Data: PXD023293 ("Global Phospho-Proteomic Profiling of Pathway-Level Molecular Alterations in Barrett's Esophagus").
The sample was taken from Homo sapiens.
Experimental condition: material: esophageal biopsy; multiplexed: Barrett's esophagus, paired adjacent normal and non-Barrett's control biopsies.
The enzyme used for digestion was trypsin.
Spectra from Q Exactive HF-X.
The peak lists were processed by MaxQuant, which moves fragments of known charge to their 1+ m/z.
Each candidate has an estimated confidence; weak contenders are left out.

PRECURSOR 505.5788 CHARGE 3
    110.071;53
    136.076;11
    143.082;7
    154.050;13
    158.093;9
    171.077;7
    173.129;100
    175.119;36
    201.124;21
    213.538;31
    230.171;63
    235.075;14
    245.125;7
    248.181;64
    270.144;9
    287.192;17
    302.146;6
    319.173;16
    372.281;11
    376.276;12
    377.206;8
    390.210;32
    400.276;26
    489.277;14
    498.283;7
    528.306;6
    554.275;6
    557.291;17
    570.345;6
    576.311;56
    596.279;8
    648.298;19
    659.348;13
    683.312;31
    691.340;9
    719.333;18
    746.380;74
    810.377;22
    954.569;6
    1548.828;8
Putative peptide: [TMT6plex]-GGGSC[Carbamidomethyl]AISGGYGSR
Estimated confidence: 99%
Chemical formula: C58[13C]4H100N19[15N]O22S
Explained intensity: 28%
Bonds covered: 7 of 13
Measured neutral mass: 1513.715 Da
Specificity: one end was not made by the enzyme
Residues whose order the peaks leave open: G2-C5, G9-Y11, G12-S13
What each peak is: imm Y at 136.076, y_1-NH3 at 158.093, y_1 at 175.119, tag ion at 230.171, y_2-NH3 at 245.125, b_1 at 287.192, y_3-NH3 at 302.146, y_3 at 319.173, y_6 at 596.279, b_5 at 648.298, y_7 at 683.312, a_6 at 691.340, b_6 at 719.333